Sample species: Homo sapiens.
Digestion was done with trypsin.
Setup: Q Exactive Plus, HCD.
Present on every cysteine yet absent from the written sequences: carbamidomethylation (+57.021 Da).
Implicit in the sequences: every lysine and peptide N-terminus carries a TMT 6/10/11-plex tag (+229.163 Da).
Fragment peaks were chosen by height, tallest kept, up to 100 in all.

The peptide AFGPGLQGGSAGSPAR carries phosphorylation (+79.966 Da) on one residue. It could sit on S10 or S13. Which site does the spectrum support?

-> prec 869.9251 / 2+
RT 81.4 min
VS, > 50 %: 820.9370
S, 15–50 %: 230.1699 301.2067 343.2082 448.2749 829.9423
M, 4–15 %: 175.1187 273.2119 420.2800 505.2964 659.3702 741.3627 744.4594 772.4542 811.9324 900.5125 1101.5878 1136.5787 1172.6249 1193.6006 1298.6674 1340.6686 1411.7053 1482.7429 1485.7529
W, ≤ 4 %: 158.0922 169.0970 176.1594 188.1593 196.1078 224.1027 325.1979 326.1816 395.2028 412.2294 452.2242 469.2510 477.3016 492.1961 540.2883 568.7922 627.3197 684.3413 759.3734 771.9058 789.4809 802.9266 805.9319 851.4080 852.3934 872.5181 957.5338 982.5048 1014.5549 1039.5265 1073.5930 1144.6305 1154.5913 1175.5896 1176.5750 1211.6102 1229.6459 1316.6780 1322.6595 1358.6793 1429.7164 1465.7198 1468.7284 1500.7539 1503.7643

The fragment evidence, b10 at 1101.5878, b11 at 1172.6249 and b12 at 1229.6459, agrees with S13 but not with S10. The residue carrying it is S13: AFGPGLQGGSAGS[Phospho]PAR.

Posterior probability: 99%
Fragment matches: 820.9370 is precursor-98^2 | 343.2082 is y3 | 301.2067 is b1 | 230.1699 is cleaved tag | 448.2749 is b2 | 505.2964 is b3 | 1193.6006 is y14-98 | 175.1187 is y1 | 1340.6686 is y15-98 | 273.2119 is a1 | 1136.5787 is y13-98 | 772.4542 is b6 | 900.5125 is b7 | 1298.6674 is b13-98 | 741.3627 is y9-98 | 659.3702 is b5 | 420.2800 is a2 | 744.4594 is a6 | 1101.5878 is b10 | 1172.6249 is b11 | 326.1816 is y3-17 | 1014.5549 is b9 | 469.2510 is y5-98 | 1039.5265 is y12-98 | 957.5338 is b8 | 1229.6459 is b12 | 982.5048 is y11-98 | 412.2294 is y4-98 | 684.3413 is y8-98 | 540.2883 is y6-98 | 325.1979 is y3-18 | 1073.5930 is a10 | 568.7922 is y13-98^2 | 1144.6305 is a11 | 158.0922 is y1-17 | 872.5181 is a7 | 477.3016 is a3 | 627.3197 is y7-98 | 492.1961 is y4-18 | 169.0970 is PA internal